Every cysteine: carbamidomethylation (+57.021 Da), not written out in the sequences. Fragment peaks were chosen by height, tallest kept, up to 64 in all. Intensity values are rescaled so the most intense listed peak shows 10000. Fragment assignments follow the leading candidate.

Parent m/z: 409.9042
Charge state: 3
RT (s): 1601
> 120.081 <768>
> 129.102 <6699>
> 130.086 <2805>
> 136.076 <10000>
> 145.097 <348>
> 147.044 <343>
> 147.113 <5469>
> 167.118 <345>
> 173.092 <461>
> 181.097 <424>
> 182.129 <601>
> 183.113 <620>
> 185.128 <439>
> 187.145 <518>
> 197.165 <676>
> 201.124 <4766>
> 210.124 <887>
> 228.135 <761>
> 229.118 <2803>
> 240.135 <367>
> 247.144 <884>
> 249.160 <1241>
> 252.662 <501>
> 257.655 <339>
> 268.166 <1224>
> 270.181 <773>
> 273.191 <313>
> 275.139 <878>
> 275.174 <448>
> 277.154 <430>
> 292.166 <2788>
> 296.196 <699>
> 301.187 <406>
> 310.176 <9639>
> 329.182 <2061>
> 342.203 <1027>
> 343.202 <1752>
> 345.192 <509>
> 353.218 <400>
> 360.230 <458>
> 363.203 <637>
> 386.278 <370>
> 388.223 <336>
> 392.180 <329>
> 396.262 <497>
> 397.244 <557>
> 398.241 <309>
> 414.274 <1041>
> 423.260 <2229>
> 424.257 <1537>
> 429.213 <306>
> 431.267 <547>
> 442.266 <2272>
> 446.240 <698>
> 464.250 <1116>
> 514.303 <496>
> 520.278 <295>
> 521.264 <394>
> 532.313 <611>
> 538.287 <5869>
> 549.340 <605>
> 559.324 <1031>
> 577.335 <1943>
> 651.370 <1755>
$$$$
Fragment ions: 147.113 y1, 310.176 y2, 423.260 y3, 538.287 y4, 651.370 y5, 292.166 b2, 363.203 b3, 464.250 b4, 577.335 b5, 129.102 y1-18, 130.086 y1-17, 520.278 y4-18, 521.264 y4-17, 275.139 b2-17, 345.192 b3-18, 446.240 b4-18, 559.324 b5-18, 549.340 a5, 145.097 internal-AT-28, 173.092 internal-AT, 201.124 internal-LD-28, 229.118 internal-LD, 249.160 internal-IY-28, 277.154 internal-IY, 301.187 internal-KAT, 342.203 internal-LLD, 392.180 internal-DIY, 414.274 internal-KATL, 136.076 Y immonium
Candidate peptides: {"YKATLLDIYK": "very high, 99%"}
PTMs: none
Chemical formula: C59H94N12O16
Mass error: -0.2 ppm
Share of listed intensity explained: 74%
Cleavages seen: 8 of 9
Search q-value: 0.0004
Source protein: Complement C5 (C5, P01031)
Residues: 1577-1586
Observed mass: 1226.691 Da

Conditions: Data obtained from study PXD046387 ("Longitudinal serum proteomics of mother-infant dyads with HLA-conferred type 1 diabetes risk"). Source species: Homo sapiens. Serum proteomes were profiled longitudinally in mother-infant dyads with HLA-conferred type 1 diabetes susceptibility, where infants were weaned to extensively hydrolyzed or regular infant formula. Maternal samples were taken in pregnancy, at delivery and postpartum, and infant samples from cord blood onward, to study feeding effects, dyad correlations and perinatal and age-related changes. Sample conditions: material: serum; clinical group: HLA-conferred type 1 diabetes risk; time: time of delivery. Digestion was done with trypsin. MS2 spectra: HCD, acquired on Q Exactive HF.